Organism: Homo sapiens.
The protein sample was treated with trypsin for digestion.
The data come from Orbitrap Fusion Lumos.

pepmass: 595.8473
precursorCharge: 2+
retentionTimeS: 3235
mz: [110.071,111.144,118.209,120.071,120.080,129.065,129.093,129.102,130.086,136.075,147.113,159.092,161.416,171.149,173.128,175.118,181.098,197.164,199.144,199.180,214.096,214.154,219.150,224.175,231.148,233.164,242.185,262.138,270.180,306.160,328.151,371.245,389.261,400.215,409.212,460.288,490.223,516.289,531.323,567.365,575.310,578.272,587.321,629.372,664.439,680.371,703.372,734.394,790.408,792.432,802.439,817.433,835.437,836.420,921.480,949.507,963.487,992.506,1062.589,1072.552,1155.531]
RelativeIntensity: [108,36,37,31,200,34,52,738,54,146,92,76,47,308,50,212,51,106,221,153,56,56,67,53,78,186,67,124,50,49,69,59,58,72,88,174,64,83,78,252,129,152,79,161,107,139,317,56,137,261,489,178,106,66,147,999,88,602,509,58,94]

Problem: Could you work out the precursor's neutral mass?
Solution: (m/z − 1.00728) × 2 = 1189.680 Da.

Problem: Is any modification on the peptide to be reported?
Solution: No, there is none to report.

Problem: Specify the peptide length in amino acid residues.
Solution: Number of residues: 10.

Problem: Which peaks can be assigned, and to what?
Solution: 120.080 is immonium F, 175.118 is y1+, 224.175 is b2-H2O+, 242.185 is b2+, 371.245 is b3-H2O+, 460.288 is y4+, 575.310 is y5+, 703.372 is y6+, 802.439 is y7+, 949.507 is y8+, 1062.589 is y9+

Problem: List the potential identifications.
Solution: KLFVQDLATR
How sure: confident, 99%
Probable second peptide in the scan: VVAEYLNGAVR (2+, m/z 595.83): 199.144 is b2+, 270.180 is b3+, 516.289 is y5+, 629.372 is y6+, 792.432 is y7+, 921.480 is y8+, 992.506 is y9+